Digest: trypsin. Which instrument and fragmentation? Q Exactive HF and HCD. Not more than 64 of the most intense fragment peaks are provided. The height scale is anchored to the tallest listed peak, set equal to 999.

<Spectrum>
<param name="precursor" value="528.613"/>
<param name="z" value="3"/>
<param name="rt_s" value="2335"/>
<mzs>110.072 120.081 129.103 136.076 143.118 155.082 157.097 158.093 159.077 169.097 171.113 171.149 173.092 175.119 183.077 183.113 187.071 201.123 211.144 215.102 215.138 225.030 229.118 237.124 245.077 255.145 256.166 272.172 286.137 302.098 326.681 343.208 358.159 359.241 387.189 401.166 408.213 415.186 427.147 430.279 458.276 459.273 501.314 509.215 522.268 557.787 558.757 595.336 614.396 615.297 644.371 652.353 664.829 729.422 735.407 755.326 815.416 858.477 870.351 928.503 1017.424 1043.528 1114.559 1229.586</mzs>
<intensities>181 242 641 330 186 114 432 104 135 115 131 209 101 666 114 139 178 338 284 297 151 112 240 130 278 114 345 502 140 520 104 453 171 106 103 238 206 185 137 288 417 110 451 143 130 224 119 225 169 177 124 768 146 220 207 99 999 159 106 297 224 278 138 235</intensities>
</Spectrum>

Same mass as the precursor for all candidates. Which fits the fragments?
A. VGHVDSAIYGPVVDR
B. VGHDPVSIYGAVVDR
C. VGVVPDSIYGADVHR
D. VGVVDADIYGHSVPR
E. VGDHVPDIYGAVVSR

VGVVDADIYGHSVPR (D). Matched b and y ions by option: 2 for A, 2 for B, 6 for C, 18 for D and 2 for E.

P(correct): 99%
Identified fragments:
y1 175.119
y2 272.172
y4 458.276
y5 595.336
y6 652.353
y6(2+) 326.681
y7 815.416
y7(2+) 408.213
y8 928.503
y9 1043.528
y9(2+) 522.268
y10 1114.559
y10(2+) 557.787
y11 1229.586
y11(2+) 615.297
y12(2+) 664.829
b2 157.097
b3 256.166
y1-17 158.093
y2-17 255.145
a2 129.103
int(DA-28) 159.077
int(DA) 187.071
int(DI-28) 201.123
int(VD) 215.102
int(DI) 229.118
int(DAD) 302.098
int(VDAD) 401.166
int(DADI) 415.186
imm H 110.072
imm Y 136.076